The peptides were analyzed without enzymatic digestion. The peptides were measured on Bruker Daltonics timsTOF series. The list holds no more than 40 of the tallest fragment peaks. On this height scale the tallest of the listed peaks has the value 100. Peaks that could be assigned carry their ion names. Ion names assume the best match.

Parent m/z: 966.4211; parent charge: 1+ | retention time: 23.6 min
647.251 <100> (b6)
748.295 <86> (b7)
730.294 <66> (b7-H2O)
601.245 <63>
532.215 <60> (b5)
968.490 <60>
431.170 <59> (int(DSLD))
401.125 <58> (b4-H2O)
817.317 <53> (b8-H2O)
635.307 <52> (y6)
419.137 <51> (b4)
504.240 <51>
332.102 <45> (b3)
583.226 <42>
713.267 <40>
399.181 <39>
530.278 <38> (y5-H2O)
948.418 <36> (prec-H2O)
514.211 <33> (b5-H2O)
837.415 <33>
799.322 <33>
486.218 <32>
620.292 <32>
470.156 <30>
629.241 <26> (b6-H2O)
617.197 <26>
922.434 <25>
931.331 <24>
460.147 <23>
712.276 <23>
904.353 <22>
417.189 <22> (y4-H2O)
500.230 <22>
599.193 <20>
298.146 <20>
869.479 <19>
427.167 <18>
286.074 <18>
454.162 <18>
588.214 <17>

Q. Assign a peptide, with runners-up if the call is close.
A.
1. SEDSLDTSL | 0.98

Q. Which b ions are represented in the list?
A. b3, b4, b5, b6 and b7.

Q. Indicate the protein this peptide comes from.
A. Platelet-derived growth factor subunit A (PDGFA, P04085), residues 55 to 63.

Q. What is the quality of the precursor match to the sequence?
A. Calculation gives m/z 966.4262, hence an error of -5.3 ppm.

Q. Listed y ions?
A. y6.